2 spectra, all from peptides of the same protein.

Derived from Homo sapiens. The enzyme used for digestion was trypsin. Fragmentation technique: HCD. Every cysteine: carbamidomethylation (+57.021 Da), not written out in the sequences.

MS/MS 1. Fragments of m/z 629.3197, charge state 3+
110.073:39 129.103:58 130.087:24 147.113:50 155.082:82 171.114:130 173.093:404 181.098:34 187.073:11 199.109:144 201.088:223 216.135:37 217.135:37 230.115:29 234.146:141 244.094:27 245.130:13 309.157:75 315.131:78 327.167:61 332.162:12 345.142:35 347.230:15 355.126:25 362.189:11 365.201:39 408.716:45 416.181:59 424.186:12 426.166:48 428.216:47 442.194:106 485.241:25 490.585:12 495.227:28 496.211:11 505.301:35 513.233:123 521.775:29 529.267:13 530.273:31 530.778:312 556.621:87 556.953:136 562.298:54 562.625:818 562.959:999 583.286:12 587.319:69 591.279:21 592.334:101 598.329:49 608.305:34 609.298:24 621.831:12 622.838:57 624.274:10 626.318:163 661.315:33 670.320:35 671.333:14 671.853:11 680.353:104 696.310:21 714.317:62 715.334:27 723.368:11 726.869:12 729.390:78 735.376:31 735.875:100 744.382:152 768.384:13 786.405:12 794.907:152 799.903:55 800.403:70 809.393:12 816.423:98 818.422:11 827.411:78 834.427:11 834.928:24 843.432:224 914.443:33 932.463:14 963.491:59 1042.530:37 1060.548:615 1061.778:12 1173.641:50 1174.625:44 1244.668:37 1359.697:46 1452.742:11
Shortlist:
1) AEPTQN(+0.98)ALPFSHSSAISK (almost certain)
Matched peaks: y16^3+i 562.96, y16^3 562.63, y10 1060.55, a2 173.09, y10^2 530.78, y16^2 843.43, b2 201.09, internal PTQN(+0.98)AL 626.32, y15^2 794.91, y14^2 744.38, internal PT 199.11, y2 234.15, internal PT-CO 171.11, internal PTQN(+0.98)A 513.23, internal PTQN(+0.98) 442.19, y13^2 680.35, y6 592.33, y14-NH3^2 735.88, y8 816.42, internal QN(+0.98)A 315.13, y7 729.39, internal PTQ-H2O 309.16, y11^2 587.32, internal PTQ 327.17, y9 963.49, internal TQN(+0.98)A 416.18, y1-H2O 129.10, y12^2 622.84, y1 147.11, y11 1173.64, internal QN(+0.98)AL 428.22, y13 1359.70, y8^2 408.72, Imm-H 110.07, y7^2 365.20, y2-H2O 216.14, y10-H2O 1042.53, internal PF-CO 217.14, y12 1244.67, y5 505.30, internal TQN(+0.98) 345.14, internal PT-H2O 181.10, y15^3 530.27, y14-H2O^2 735.38, internal TQ 230.12, y10-H2O^2 521.78, internal QN(+0.98) 244.09, y1-NH3 130.09, y3 347.23, internal PF 245.13, internal PFS 332.16, y16-H2O^2 834.43, internal N(+0.98)A 187.07

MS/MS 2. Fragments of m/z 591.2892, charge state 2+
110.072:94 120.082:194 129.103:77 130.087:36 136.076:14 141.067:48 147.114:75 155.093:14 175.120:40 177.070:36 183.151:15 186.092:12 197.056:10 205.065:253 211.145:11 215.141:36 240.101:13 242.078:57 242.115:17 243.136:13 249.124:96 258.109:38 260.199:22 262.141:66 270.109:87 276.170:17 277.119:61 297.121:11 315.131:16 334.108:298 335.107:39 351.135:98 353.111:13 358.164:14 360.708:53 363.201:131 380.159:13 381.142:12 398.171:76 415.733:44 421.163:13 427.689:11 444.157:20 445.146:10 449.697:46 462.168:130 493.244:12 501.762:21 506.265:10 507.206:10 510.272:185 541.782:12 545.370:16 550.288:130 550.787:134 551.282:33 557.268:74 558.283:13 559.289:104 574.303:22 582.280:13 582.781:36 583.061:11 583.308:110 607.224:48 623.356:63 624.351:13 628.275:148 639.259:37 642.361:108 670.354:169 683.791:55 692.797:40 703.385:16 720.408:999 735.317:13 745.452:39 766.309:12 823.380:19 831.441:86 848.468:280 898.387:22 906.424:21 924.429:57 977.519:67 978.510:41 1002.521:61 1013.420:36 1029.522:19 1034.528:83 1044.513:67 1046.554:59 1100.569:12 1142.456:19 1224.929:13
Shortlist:
1) M(+15.99)GEQPIFSTR (almost certain)
Matched peaks: y6 720.41, b3 334.11, y7 848.47, b2 205.07, Imm-F 120.08, y4 510.27, y3 363.20, b4 462.17, precursor-CH4SO^2 559.29, b3-CH4SO 270.11, y7-NH3 831.44, y9 1034.53, b4-CH4SO 398.17, y8 977.52, y5 623.36, y6^2 360.71, b2-CH4SO 141.07, y7-H2O^2 415.73, y1 175.12, internal EQ 258.11, a2 177.07, precursor-NH3^2 582.78, b4-H2O 444.16, y2 276.17, y6-NH3 703.39, internal GEQ 315.13, internal PI-CO 183.15, precursor-H2O^2 582.28, internal EQ-H2O 240.10, y4-NH3 493.24, internal GEQ-H2O 297.12, internal PI 211.15, b4-NH3 445.15

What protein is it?
Homer protein homolog 1 (HOMER1, Q86YM7).

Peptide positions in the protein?
MGEQPIFSTR (1-10), AEPTQNALPFSHSSAISK (164-181).

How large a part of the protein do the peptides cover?
Coverage 8% (28/354 residues).